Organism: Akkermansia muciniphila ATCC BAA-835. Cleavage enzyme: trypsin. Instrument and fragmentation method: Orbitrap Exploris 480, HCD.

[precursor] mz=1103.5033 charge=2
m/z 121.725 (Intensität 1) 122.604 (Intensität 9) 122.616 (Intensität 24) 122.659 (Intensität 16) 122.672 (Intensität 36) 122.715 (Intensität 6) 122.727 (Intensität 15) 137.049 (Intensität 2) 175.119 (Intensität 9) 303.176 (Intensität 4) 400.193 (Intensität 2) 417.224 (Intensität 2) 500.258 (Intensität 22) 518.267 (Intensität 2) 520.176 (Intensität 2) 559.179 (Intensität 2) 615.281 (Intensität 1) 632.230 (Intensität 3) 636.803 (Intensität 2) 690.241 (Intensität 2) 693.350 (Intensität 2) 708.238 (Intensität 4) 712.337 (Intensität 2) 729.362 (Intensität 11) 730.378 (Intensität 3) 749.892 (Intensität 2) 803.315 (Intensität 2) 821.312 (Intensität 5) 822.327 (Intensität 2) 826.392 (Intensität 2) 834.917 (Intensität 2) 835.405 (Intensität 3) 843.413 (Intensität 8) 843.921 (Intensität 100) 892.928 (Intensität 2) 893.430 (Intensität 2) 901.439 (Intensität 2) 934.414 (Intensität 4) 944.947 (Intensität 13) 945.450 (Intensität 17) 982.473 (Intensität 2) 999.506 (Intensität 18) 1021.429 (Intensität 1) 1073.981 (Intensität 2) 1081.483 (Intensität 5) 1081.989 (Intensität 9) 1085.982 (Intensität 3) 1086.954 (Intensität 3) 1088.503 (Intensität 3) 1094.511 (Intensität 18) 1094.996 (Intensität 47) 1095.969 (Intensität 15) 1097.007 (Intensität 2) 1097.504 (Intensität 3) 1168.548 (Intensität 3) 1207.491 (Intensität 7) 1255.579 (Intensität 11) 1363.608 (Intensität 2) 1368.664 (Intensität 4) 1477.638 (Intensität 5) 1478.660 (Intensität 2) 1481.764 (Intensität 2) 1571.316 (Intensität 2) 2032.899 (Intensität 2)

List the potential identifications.
MGESDGMLISADRNPNTNGAR (99%)

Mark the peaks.
175.12: y(1), 303.18: y(3), 400.19: y(4)-NH3, 417.22: y(4), 500.26: y(5)-H2O, 518.27: y(5), 520.18: b(5), 559.18: b(6)-H2O, 615.28: y(6)-NH3, 636.80: y(12)++, 693.35: y(13)++, 708.24: b(7), 712.34: y(7)-NH3, 729.36: y(7), 749.89: y(14)++, 803.32: b(8)-H2O, 821.31: b(8), 826.39: y(8)-NH3, 834.92: y(16)-H2O++, 835.41: y(16)-NH3++, 843.41: y(8), 843.92: y(16)++, 892.93: y(17)-NH3++, 893.43: y(17)-NH3++ M+1, 901.44: y(17)++, 934.41: b(9), 944.95: y(18)++, 945.45: y(18)++ M+1, 982.47: y(9)-NH3, 999.51: y(9), 1021.43: b(10), 1094.51: precursor-H2O++, 1095.00: precursor-NH3++, 1097.50: y(10)-NH3, 1168.55: y(11)-NH3, 1207.49: b(12), 1255.58: y(12)-NH3, 1363.61: b(13), 1368.66: y(13)-NH3, 1477.64: b(14), 1481.76: y(14)-NH3

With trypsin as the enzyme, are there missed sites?
1, namely after R13.